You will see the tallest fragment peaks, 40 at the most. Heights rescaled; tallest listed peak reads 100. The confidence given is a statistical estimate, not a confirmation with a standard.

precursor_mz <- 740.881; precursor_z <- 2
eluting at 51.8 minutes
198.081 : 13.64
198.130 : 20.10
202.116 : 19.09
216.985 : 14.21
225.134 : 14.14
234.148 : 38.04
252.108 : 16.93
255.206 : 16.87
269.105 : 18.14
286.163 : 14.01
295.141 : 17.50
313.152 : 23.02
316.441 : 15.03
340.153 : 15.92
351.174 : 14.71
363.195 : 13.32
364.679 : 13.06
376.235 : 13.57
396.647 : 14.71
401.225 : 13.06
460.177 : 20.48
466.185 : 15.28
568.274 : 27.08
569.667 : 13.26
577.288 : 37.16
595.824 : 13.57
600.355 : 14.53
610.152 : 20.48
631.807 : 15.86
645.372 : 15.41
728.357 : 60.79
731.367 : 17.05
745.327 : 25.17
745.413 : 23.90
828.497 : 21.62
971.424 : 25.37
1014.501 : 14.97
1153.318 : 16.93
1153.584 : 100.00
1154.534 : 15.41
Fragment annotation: no assignments
Interpretation: no confident match

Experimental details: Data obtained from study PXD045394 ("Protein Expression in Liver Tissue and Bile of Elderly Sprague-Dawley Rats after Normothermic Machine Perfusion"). Taxon: Rattus norvegicus. Conditions of this sample: strain: Sprague-Dawley; material: liver tissue. Digested with trypsin. MS/MS acquired on impact II.